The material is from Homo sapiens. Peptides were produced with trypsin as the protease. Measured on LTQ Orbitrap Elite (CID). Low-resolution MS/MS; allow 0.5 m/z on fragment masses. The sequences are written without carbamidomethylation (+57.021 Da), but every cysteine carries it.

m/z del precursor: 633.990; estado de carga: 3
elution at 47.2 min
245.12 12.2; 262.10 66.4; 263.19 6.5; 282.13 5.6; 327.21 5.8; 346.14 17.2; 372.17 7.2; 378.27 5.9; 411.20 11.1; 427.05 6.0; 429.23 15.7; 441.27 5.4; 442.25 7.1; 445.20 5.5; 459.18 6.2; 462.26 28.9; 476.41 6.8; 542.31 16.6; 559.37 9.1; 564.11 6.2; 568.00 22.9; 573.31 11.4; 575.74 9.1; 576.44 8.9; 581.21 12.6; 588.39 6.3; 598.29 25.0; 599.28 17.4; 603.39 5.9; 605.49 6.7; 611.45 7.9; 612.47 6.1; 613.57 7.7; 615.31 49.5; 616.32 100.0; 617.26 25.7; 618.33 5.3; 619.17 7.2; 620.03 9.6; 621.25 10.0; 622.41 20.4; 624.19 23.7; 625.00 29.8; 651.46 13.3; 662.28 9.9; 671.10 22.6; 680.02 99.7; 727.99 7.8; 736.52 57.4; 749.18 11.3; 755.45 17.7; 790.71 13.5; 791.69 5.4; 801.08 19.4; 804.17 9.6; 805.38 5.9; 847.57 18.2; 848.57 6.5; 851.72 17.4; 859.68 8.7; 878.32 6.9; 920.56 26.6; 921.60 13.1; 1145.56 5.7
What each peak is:
662.28	y5
749.18	y6 +S
878.32	y7 +E
1145.56	y10 +PVA
573.31	y10++
651.46	y11++ +R
680.02	y12++ +G
736.52	y13++ +L
801.08	y14++ +E
851.72	y15++ +T
429.23	b4
542.31	b5 +L
755.45	b7 +GR
378.27	b7++
427.05	b8++ +P
576.44	b11++ +VAE
620.03	b12++ +S
459.18	y4-NH3
671.10	y12-H2O++
282.13	b3-H2O
411.20	b4-H2O
Suggested sequence: (fo)-AVTELGRPVAESWNSQK
Confidence in the match: good
Other possibilities: none found
Molecular formula: C82H130N24O28 | Theoretical neutral mass: 1898.9486 Da | From protein: HLA class II histocompatibility antigen, DR beta 3 chain (HLA-DRB3, P79483) | Location: 78-94 | Neutral mass: 1898.948 Da